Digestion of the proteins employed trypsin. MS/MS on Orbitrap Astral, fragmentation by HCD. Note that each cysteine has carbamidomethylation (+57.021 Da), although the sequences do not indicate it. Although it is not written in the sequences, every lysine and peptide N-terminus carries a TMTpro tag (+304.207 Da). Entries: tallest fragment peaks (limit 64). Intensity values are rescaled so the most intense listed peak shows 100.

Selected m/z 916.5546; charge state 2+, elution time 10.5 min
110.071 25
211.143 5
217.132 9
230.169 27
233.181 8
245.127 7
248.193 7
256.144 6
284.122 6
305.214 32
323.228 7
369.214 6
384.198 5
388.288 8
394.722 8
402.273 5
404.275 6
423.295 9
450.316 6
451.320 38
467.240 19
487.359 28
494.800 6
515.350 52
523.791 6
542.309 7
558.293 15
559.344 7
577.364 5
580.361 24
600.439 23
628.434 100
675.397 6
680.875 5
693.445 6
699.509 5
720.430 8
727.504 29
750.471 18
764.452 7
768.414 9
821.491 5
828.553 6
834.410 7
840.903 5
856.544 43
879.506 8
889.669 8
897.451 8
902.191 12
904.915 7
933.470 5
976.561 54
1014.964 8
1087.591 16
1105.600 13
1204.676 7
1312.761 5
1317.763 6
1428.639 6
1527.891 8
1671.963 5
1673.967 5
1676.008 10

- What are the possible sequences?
  PLLVEPEGLEK
Conf.: secure

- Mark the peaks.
  y(1) at 451.320 | y(2) at 580.361 | y(3) at 693.445 | y(4) at 750.471 | y(5) at 879.506 | y(6) at 976.561 | y(7) at 1105.600 | y(8) at 1204.676 | y(9) at 1317.763 | b(2) at 515.350 | b(3) at 628.434 | b(4) at 727.504 | b(5) at 856.544 | y(7)-H2O at 1087.591 | a(2) at 487.359 | a(3) at 600.439 | a(4) at 699.509 | a(5) at 828.553 | internal PEG at 284.122 | intact tag at 305.214

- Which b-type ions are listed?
  b2, b3, b4 and b5.

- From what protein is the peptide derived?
  Alpha-2-macroglobulin (A2M, P01023), residues 902 to 912; the same sequence is also encoded elsewhere (other genes: 1).